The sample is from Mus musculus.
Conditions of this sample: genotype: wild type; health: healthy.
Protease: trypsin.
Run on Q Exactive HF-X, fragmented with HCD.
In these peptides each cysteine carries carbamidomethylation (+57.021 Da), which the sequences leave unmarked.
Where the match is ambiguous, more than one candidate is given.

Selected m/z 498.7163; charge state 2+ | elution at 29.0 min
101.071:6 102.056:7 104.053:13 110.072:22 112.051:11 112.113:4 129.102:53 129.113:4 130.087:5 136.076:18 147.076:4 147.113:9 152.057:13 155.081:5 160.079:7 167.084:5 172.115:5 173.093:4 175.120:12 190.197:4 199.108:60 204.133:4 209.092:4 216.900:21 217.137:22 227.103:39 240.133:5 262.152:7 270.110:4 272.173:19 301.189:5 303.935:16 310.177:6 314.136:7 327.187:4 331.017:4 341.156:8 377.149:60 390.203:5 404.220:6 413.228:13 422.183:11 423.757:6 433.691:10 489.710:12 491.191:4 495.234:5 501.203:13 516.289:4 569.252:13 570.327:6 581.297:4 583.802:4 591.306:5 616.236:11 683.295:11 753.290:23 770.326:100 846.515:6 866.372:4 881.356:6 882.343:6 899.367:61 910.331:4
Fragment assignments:
102.056	E immonium
129.113	R immonium
175.120	y(1)
199.108	a(2)
209.092	b(2)-H2O
227.103	b(2)
262.152	y(2)
314.136	b(3)
422.183	y(3)
489.710	p-H2O++
569.252	y(4)
683.295	y(5)
770.326	y(6)
881.356	y(7)-H2O
882.343	y(7)-NH3
899.367	y(7)
Possible peptides: {"PESNFCSR": 0.99}
Elemental formula: C40H61N13O15S; Error: +5.0 ppm; Bonds covered: 7 of 7; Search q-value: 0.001; Protein match: Alcohol dehydrogenase 1 (Adh1, P00329); Protein positions: 107-114; Precursor neutral mass: 995.418 Da; Peptide ends: one end was not made by the enzyme; Order taken from the database: none